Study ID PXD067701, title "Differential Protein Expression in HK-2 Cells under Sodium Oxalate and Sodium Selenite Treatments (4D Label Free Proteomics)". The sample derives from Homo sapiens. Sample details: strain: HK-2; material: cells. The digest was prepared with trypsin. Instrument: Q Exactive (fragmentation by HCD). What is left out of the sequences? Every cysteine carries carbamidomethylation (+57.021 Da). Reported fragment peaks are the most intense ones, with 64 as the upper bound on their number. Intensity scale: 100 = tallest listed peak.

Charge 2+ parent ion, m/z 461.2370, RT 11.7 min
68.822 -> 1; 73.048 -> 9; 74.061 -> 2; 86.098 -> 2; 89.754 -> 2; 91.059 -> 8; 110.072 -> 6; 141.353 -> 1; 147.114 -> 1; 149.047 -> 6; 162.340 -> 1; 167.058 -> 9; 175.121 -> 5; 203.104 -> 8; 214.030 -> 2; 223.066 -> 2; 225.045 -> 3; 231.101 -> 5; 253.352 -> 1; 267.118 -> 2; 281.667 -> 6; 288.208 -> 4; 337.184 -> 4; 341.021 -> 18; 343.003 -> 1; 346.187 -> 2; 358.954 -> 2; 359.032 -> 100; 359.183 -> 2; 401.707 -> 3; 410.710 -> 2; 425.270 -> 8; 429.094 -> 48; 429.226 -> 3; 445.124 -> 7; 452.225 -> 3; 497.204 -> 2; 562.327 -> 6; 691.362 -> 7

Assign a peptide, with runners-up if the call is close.
TEEHHLR - 99%

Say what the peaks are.
175.121,y1
288.208,y2
425.270,y3
562.327,y4
281.667,y4(2+)
691.362,y5
346.187,y5(2+)
410.710,y6(2+)
231.101,b2
497.204,b4
337.184,y5-H2O(2+)
401.707,y6-H2O(2+)
74.061,a1
203.104,a2
452.225,precursor-H2O(2+)
86.098,L/I immonium
110.072,H immonium

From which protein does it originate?
Heterogeneous nuclear ribonucleoprotein A1 (HNRNPA1, P09651), residues 116 to 122; number of other genes with the same peptide: 3.